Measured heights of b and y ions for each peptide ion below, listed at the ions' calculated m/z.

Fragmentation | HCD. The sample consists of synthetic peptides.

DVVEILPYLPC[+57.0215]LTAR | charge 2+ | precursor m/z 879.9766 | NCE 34
• 175.12,3 y1
• 215.10,31 b2
• 246.16,1 y2
• 314.17,37 b3
• 347.20,2 y3
• 443.21,91 b4
• 545.79,5 y9 2+
• 556.30,28 b5
• 602.33,2 y10 2+
• 669.38,3 b6
• 717.37,20 y6
• 830.46,4 y7
• 993.52,3 y8
• 1090.57,100 y9
• 1203.66,17 y10
• 1316.74,1 y11

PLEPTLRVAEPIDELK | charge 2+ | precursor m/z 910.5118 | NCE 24
• 147.11,33 y1
• 211.14,17 b2
• 260.20,58 y2
• 340.19,42 b3
• 389.24,50 y3
• 504.27,25 y4
• 658.88,8 b12 2+
• 714.40,75 y6
• 716.40,17 b13 2+
• 740.92,100 y13 2+
• 780.92,75 b14 2+
• 805.44,33 y14 2+
• 837.46,58 b15 2+
• 861.99,8 y15 2+
• 914.48,8 y8
• 977.58,25 b9
• 1106.62,83 b10
• 1316.76,17 b12
• 1431.78,50 b13
• 1480.84,25 y13
• 1560.83,42 b14
• 1673.91,17 b15

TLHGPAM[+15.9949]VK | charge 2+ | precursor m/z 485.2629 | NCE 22
• 147.11,2 y1
• 215.14,3 b2
• 352.20,17 b3
• 378.20,100 y7 2+
• 409.22,4 b4
• 434.74,4 y8 2+
• 561.31,7 y5
• 618.33,25 y6
• 724.34,1 b7
• 755.39,9 y7
• 823.41,2 b8

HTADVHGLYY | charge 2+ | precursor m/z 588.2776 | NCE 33
• 182.08,5 y1
• 239.11,13 b2
• 331.16,34 b6 2+
• 345.14,16 y2
• 359.67,100 b7 2+
• 416.21,23 b8 2+
• 425.18,12 b4
• 497.74,6 b9 2+
• 524.25,23 b5
• 652.31,5 y5
• 661.31,5 b6
• 718.33,10 b7
• 751.38,2 y6
• 831.41,5 b8
• 937.44,2 y8
• 1038.49,3 y9

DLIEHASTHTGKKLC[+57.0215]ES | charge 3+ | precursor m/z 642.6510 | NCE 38
• 106.05,21 y1
• 229.12,100 b2
• 342.20,18 b3
• 395.12,25 y3
• 508.21,6 y4
• 530.27,11 y9 2+
• 580.79,5 y10 2+
• 608.30,18 b5
• 624.31,12 y11 2+
• 636.30,28 y5
• 659.82,27 y12 2+
• 679.34,17 b6
• 728.35,32 y13 2+
• 764.40,11 y6
• 766.37,10 b7
• 792.88,25 y14 2+
• 821.42,24 y7
• 849.42,22 y15 2+
• 922.47,22 y8
• 1059.53,10 y9
• 1247.60,7 y11
• 1318.64,5 y12

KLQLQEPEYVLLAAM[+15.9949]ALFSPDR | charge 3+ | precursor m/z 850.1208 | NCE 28
• 175.12,38 y1
• 387.20,50 y3
• 474.23,100 y4
• 565.30,25 b9 2+
• 614.83,56 b10 2+
• 621.30,81 y5
• 671.37,44 b11 2+
• 727.92,31 b12 2+
• 734.38,44 y6
• 740.43,25 b6
• 763.43,31 b13 2+
• 798.95,25 b14 2+
• 805.42,56 y7
• 872.47,19 b15 2+
• 907.99,12 b16 2+
• 952.46,38 y8
• 966.53,25 b8
• 1023.49,50 y9
• 1094.53,62 y10
• 1129.59,38 b9
• 1207.61,19 y11
• 1228.66,38 b10
• 1341.74,31 b11
• 1454.83,19 b12
• 1525.86,12 b13

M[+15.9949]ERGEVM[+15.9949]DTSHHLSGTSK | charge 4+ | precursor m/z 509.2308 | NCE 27
• 147.11,7 y1
• 310.13,14 b5 2+
• 359.66,14 b6 2+
• 365.20,25 y7 2+
• 433.19,18 b3
• 433.73,7 y8 2+
• 439.53,25 y12 3+
• 472.56,25 y13 3+
• 477.24,25 y9 2+
• 479.25,14 y5
• 481.53,7 b12 3+
• 490.69,7 b8 2+
• 527.77,29 y10 2+
• 585.28,100 y11 2+
• 592.33,14 y6
• 619.25,46 b5
• 629.63,11 y17 3+
• 658.80,79 y12 2+
• 708.33,7 y13 2+
• 718.32,32 b6
• 729.39,7 y7

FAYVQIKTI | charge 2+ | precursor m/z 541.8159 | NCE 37
• 132.10,29 y1
• 219.11,100 b2
• 233.15,42 y2
• 361.24,87 y3
• 382.18,35 b3
• 474.33,27 y4
• 602.39,24 y5
• 701.46,15 y6
• 935.56,8 y8

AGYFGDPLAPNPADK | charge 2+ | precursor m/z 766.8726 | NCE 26
• 147.11,2 y1
• 262.14,5 y2
• 292.13,38 b3
• 430.23,18 y4
• 439.20,8 b4
• 461.75,12 y9 2+
• 496.22,5 b5
• 519.27,1 y10 2+
• 544.27,2 y5
• 611.25,29 b6
• 621.31,9 y12 2+
• 641.33,61 y6
• 702.84,6 y13 2+
• 712.36,25 y7
• 821.38,11 b8
• 825.45,5 y8
• 892.42,19 b9
• 922.50,100 y9
• 1037.53,13 y10
• 1094.55,40 y11
• 1103.52,3 b11
• 1241.62,11 y12
• 1271.61,1 b13